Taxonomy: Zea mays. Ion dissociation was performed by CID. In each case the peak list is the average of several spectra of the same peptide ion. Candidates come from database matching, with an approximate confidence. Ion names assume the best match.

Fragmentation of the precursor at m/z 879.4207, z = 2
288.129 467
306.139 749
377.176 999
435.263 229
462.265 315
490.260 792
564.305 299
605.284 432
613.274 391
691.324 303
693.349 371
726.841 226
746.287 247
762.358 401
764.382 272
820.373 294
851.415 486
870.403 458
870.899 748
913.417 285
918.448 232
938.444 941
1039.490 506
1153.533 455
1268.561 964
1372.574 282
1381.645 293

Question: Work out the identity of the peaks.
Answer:
288.129	b3-H2O
306.139	b3
377.176	b4
435.263	y3
462.265	a5
490.260	b5
564.305	y4
605.284	b6
691.324	y12^2
693.349	y5
726.841	y13^2
762.358	y14^2
764.382	y6
820.373	b8
851.415	y7
870.403	precursor-H2O^2
870.899	precursor-NH3^2
938.444	y8
1039.490	y9
1153.533	y10
1268.561	y11
1381.645	y12

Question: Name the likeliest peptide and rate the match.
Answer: AYAAIDNTSSAEELFR, 99%

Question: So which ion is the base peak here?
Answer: The peak at m/z 377.176 comes from b4, that is, the first 4 residues (AYAA), charge 1+.

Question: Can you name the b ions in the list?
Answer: b3, b4, b5, b6 and b8.

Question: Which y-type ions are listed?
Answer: y3, y4, y5, y6, y7, y8, y9, y10, y11, y12, y13 and y14.

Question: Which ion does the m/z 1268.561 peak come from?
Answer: That peak, m/z 1268.561, is y11: the last 11 residues (DNTSSAEELFR), charge 1+.